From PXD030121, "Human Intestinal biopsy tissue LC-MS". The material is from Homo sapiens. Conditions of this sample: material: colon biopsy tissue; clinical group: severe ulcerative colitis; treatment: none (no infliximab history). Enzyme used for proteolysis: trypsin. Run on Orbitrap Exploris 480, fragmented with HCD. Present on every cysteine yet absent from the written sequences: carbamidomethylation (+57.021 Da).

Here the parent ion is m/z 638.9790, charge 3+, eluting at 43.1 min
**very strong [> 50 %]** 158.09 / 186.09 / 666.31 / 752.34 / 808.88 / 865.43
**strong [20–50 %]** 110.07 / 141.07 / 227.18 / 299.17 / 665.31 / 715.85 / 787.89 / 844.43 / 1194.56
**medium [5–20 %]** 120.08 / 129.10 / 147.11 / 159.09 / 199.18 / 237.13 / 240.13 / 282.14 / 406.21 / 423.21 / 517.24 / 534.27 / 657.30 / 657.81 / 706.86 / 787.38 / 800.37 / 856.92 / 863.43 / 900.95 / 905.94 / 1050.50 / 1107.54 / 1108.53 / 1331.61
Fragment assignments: {"y(1)+": 147.11, "y(3)+": 406.21, "y(4)+": 534.27, "y(5)+": 665.31, "y(6)+": 752.34, "y(7)+": 865.43, "y(9)+": 1107.54, "y(10)+": 1194.56, "y(11)+": 1331.61, "y(11)++": 666.31, "y(12)++": 715.85, "y(13)++": 808.88, "y(15)++": 900.95, "b(2)+": 186.09, "b(3)+": 299.17, "b(9)+": 1050.50, "y(1)-H2O+": 129.10, "y(4)-NH3+": 517.24, "y(11)-H2O++": 657.30, "y(11)-NH3++": 657.81, "y(13)-NH3++": 800.37, "y(14)-NH3++": 856.92, "b(3)-NH3+": 282.14, "a(2)+": 158.09, "internal VH": 237.13, "internal WVH": 423.21, "Imm-H": 110.07, "Imm-W": 159.09}
Proposed peptide: NALWVHSNQLSMQCVK - 0.99
Chemical formula: C82H131N25O24S2 | Calculated monoisotopic mass: 1913.9240 Da | Matched intensity: 77% | Source protein: Proline-serine-threonine phosphatase-interacting protein 1 (PSTPIP1, O43586) | Residues: 229-244 | Protein's organism: Homo sapiens | Order not shown by the fragments: N8-Q9, C14-V15